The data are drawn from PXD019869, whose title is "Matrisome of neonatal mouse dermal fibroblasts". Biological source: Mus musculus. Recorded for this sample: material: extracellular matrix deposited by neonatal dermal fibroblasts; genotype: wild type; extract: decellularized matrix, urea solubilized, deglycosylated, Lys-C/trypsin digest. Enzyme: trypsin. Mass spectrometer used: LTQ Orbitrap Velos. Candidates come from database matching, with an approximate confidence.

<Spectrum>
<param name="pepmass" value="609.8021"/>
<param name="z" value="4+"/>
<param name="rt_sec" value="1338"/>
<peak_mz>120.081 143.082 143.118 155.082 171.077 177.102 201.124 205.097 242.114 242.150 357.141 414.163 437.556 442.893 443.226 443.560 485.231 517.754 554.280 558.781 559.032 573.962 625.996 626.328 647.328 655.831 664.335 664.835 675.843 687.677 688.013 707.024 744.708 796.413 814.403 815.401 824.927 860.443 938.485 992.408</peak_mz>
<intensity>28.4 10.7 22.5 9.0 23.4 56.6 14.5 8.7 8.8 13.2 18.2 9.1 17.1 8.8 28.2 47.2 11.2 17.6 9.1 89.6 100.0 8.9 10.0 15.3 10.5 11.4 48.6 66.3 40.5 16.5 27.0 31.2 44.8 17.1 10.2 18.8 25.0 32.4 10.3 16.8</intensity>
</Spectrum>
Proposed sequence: no peptide assigned
Observed mass: 2435.179 Da